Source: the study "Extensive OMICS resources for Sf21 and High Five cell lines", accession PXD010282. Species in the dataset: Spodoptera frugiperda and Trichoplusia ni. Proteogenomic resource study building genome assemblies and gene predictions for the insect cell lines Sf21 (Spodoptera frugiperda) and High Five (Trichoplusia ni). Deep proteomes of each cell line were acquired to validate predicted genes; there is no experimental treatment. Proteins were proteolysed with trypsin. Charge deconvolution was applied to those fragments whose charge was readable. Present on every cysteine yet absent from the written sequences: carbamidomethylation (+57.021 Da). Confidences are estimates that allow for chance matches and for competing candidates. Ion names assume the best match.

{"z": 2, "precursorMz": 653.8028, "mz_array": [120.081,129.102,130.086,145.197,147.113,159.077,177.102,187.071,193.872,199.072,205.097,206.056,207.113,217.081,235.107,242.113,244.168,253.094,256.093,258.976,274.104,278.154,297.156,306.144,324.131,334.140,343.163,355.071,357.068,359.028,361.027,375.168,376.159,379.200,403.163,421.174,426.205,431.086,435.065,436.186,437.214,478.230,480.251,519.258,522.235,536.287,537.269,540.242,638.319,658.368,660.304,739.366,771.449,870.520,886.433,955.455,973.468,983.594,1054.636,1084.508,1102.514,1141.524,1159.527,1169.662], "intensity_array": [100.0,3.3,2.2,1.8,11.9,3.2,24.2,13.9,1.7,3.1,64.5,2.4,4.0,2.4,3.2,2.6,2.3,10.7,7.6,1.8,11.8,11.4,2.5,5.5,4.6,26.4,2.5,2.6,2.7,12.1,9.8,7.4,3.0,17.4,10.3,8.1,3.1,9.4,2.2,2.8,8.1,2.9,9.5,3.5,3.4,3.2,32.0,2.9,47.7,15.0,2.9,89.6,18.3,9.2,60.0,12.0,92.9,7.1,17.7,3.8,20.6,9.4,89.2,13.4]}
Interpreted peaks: 147.113 is y1, 278.154 is y2, 379.200 is y3, 480.251 is y4, 537.269 is y5, 638.319 is y6, 739.366 is y7, 886.433 is y8, 973.468 is y9, 1102.514 is y10, 1159.527 is y11, 205.097 is b2, 334.140 is b3, 421.174 is b4, 129.102 is y1-H2O, 130.086 is y1-NH3, 519.258 is y5-H2O, 955.455 is y9-H2O, 478.230 is y9-H2O++, 1084.508 is y10-H2O, 1141.524 is y11-H2O, 403.163 is b4-H2O, 177.102 is a2, 306.144 is a3, 159.077 is internal TG, 187.071 is internal GE, 199.072 is internal ES-H2O, 207.113 is internal SF-CO, 217.081 is internal ES, 235.107 is internal SF, 256.093 is internal GES-H2O, 274.104 is internal GES, 120.081 is imm F
Leading candidate: FGESFTTGTTMK [99%]
Modifications: none
Chemical formula: C57H87N13O20S
Precursor error: -0.0 ppm
Share of listed intensity explained: 81%
Bonds covered: 11 of 11
Species: Trichoplusia ni
Neutral mass: 1305.591 Da